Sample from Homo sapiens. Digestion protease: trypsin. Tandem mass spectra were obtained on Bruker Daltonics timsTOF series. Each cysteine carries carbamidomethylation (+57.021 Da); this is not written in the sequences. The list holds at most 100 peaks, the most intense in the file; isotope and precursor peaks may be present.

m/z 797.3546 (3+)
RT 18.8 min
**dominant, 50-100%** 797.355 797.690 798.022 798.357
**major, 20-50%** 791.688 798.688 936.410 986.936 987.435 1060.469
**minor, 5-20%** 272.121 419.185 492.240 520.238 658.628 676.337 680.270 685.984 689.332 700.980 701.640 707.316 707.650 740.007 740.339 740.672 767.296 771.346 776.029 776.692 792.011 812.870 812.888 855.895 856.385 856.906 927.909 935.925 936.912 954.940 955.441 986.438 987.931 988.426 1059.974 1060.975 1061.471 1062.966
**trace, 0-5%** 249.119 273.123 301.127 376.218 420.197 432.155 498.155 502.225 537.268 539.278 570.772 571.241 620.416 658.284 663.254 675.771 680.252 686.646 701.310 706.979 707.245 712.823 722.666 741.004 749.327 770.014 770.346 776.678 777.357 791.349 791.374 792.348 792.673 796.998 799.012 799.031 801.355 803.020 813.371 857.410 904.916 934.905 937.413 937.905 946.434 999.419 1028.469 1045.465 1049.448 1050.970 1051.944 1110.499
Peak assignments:
376.218,y_3
539.278,y_4
676.337,y_5
689.332,y_11(2+)
855.895,y_14(2+)
935.925,y_15(2+)
986.438,y_16(2+)
1059.974,y_17(2+)
706.979,y_17(3+)
740.007,y_18(3+)
272.121,b_3
419.185,b_4
520.238,b_5
680.270,b_6
767.296,b_7
675.771,b_12(2+)
1050.970,y_17-H2O(2+)
502.225,b_5-H2O
999.419,b_17-NH3(2+)
1049.448,b_18-H2O(2+)
492.240,a_5
791.688,parent-NH3(3+)
797.355,parent(3+)
740.339,y_18(3+) 13C
740.672,y_18(3+) 13C2
741.004,y_18(3+) 13C3
797.690,parent(3+) 13C
798.022,parent(3+) 13C2
798.357,parent(3+) 13C3
986.936,y_16(2+) 13C
987.435,y_16(2+) 13C2
987.931,y_16(2+) 13C3
1060.469,y_17(2+) 13C
1060.975,y_17(2+) 13C2
1061.471,y_17(2+) 13C3
Peptide: GDVFTCSVM(+15.99)HEALHNHYTQK
ID confidence: 99%
Could also be: none
Modified residues: oxidation on M9
Molecular formula: C102H152N30O33S2
Calculated mass: 2389.0580 Da
Precursor mass error: -6.7 ppm
Share of listed intensity explained: 64%
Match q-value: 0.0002